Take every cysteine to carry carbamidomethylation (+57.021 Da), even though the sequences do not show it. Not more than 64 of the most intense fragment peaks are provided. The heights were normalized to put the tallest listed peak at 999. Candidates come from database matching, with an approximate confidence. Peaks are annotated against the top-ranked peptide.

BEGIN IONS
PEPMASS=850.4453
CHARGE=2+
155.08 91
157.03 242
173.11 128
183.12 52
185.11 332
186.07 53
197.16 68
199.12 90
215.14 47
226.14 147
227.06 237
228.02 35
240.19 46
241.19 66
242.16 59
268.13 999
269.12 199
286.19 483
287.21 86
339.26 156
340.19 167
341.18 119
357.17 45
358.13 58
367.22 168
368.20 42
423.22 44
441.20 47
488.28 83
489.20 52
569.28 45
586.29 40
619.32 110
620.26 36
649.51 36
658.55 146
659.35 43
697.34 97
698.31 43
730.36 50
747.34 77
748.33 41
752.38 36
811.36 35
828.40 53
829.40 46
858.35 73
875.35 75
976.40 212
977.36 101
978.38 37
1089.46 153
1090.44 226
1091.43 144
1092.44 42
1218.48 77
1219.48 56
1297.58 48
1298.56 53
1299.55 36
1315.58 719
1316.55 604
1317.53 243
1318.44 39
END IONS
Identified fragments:
155.08: y1 +K(+8)
226.14: y2 +A
341.18: y3 +D
488.28: y4 +F
619.32: y5 +M
747.34: y6 +Q
875.35: y7 +Q
976.40: y8 +T
1089.46: y9 +L
1218.48: y10 +E
1315.58: y11 +P
658.55: y11(2+)
185.11: b2 +AL
286.19: b3 +T
730.36: y6-NH3
858.35: y7-NH3
1297.58: y11-H2O
1298.56: y11-NH3
268.13: b3-H2O
367.22: b4-H2O
157.03: a2
357.17: a4
620.26: y5 isotope
748.33: y6 isotope
977.36: y8 isotope
1219.48: y10 isotope
1299.55: y11-NH3 isotope
1316.55: y11 isotope
Sequence: ALTVPELTQQMFDAK(+8), 99%
Modifications: a heavy SILAC label on K15 | Monoisotopic mass: 1698.8742 Da | Explained intensity: 65% | Cleavages seen: 13 of 14 | Observed mass: 1698.876 Da | Residues the ladder does not order: A1-L2

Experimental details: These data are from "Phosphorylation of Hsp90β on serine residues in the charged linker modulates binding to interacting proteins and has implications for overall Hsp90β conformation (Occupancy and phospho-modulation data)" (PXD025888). Organism of origin: Homo sapiens. Source instrument: Orbitrap Fusion. Fragment masses are of low resolution, good to about 0.5 m/z.